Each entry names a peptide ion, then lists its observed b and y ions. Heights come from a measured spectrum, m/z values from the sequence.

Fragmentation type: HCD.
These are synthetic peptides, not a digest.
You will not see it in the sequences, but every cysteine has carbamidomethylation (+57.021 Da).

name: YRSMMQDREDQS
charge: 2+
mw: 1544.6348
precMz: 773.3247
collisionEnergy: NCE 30
mzs: [234.108, 320.172, 407.204, 534.739, 538.244, 599.261, 634.279, 656.774, 669.285, 691.793, 720.803, 749.306, 797.343, 877.365, 912.370, 1008.405, 1139.446, 1226.478]
intensities: [1, 5, 1, 5, 2, 4, 18, 100, 3, 2, 10, 4, 4, 3, 19, 3, 3, 9]
label: ["y2", "b2", "b3", "b8^2+", "b4", "b9^2+", "y5", "b10^2+", "b5", "y11^2+", "b11^2+", "y6", "b6", "y7", "b7", "y8", "y9", "y10"]

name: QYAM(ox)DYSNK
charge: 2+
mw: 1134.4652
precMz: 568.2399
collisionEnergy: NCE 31
mzs: [147.113, 261.156, 292.129, 348.188, 363.166, 387.160, 422.679, 504.211, 511.251, 626.278, 773.313, 844.351, 989.367, 1007.414]
intensities: [40, 45, 16, 69, 9, 15, 19, 6, 75, 100, 52, 81, 4, 13]
label: ["y1", "y2", "b2", "y3", "b3", "y6^2+", "y7^2+", "y8^2+", "y4", "y5", "y6", "y7", "b8", "y8"]

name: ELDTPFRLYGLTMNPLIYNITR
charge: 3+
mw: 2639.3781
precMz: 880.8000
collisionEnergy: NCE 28
mzs: [175.119, 243.134, 276.167, 358.161, 389.251, 459.209, 486.761, 495.293, 503.294, 552.314, 568.293, 596.803, 653.346, 666.357, 668.358, 703.869, 769.390, 779.441, 826.411, 859.431, 874.937, 892.525, 969.535, 972.515, 989.578, 1091.596, 1103.621, 1135.578, 1142.120, 1192.600, 1199.633, 1234.661, 1305.684, 1335.709, 1406.731, 1505.814, 1537.772, 1651.815]
intensities: [4, 6, 4, 4, 3, 8, 1, 53, 13, 10, 2, 7, 8, 50, 3, 18, 2, 39, 8, 5, 3, 20, 2, 7, 100, 13, 36, 9, 4, 10, 7, 11, 16, 5, 14, 2, 7, 11]
label: ["y1", "b2", "y2", "b3", "y3", "b4", "b8^2+", "y8^2+", "y4", "y9^2+", "b9^2+", "b10^2+", "b11^2+", "y5", "y11^2+", "b12^2+", "b13^2+", "y6", "b14^2+", "b7", "b15^2+", "y7", "y16^2+", "b8", "y8", "y18^2+", "y9", "b9", "y19^2+", "b10", "y20^2+", "y10", "b11", "y11", "b12", "y13", "b13", "b14"]

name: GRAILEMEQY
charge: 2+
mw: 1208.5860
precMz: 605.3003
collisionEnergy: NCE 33
mzs: [182.081, 214.130, 256.171, 285.167, 310.140, 320.692, 386.213, 398.251, 439.182, 450.734, 511.335, 570.223, 640.378, 771.418, 900.461, 1028.519]
intensities: [31, 3, 1, 3, 9, 2, 3, 12, 1, 1, 24, 1, 100, 60, 65, 20]
label: ["y1", "b2", "b5^2+", "b3", "y2", "b6^2+", "b7^2+", "b4", "y3", "b8^2+", "b5", "y4", "b6", "b7", "b8", "b9"]

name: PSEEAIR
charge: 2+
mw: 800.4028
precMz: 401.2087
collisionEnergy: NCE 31
mzs: [175.119, 185.092, 288.203, 314.135, 359.240, 488.283, 514.214, 617.325, 704.357]
intensities: [11, 9, 2, 2, 9, 16, 1, 32, 100]
label: ["y1", "b2", "y2", "b3", "y3", "y4", "b5", "y5", "y6"]

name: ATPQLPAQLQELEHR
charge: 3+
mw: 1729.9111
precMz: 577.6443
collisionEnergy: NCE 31
mzs: [173.092, 175.119, 277.656, 312.178, 406.206, 441.220, 462.749, 526.778, 554.305, 562.296, 608.340, 610.823, 667.365, 683.347, 731.394, 779.920, 811.406, 924.490, 1052.548, 1123.585, 1220.638, 1333.722]
intensities: [21, 12, 2, 15, 3, 20, 10, 3, 32, 3, 3, 100, 60, 51, 9, 54, 49, 27, 6, 6, 54, 8]
label: ["b2", "y1", "y4^2+", "y2", "y6^2+", "y3", "y7^2+", "y8^2+", "y4", "y9^2+", "b6", "y10^2+", "y11^2+", "y5", "y12^2+", "y13^2+", "y6", "y7", "y8", "y9", "y10", "y11"]